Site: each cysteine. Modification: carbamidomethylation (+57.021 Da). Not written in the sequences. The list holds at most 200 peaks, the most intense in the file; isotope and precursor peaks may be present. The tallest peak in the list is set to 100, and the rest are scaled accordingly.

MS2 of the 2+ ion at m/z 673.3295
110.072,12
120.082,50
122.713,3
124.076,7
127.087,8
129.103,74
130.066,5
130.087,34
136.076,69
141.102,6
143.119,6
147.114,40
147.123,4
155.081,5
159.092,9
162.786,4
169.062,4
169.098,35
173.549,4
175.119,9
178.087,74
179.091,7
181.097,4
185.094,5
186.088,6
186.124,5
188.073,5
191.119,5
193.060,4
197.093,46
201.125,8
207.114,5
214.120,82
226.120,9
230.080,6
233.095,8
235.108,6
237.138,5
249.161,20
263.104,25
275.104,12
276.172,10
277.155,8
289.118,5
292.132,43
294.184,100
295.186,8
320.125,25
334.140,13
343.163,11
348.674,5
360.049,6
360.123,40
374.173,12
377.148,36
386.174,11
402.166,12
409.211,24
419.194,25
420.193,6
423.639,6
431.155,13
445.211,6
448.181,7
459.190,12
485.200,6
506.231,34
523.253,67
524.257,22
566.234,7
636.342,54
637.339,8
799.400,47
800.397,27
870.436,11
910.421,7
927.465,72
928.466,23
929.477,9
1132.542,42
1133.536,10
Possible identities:
1. (ac)-VNYGAYINDFK	near certain
Error: +7.0 ppm
Bond coverage: 8 of 10
Protein's organism: Homo sapiens
Neutral mass: 1344.644 Da
Order not fixed by the main ion series: V1-Y3
Identified fragments: 147.114 = y1+; 294.184 = y2+; 409.211 = y3+; 523.253 = y4+; 636.342 = y5+; 799.400 = y6+; 870.436 = y7+; 927.465 = y8+; 419.194 = b3+; 129.103 = y1-H2O+; 130.087 = y1-NH3+; 276.172 = y2-H2O+; 277.155 = y2-NH3+; 506.231 = y4-NH3+; 402.166 = b3-NH3+; 459.190 = b4-NH3+; 207.114 = int AY-CO; 230.080 = int ND; 235.108 = int AY; 263.104 = int DF; 292.132 = int YGA; 343.163 = int IND; 377.148 = int NDF; 120.082 = imm F; 136.076 = imm Y; 295.186 = y2+ 13C; 420.193 = b3+ 13C; 524.257 = y4+ 13C; 800.397 = y6+ 13C; 928.466 = y8+ 13C; 929.477 = y8+ 13C2

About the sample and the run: Source species: Homo sapiens. The digestion used trypsin. MS2 fragmentation method: HCD.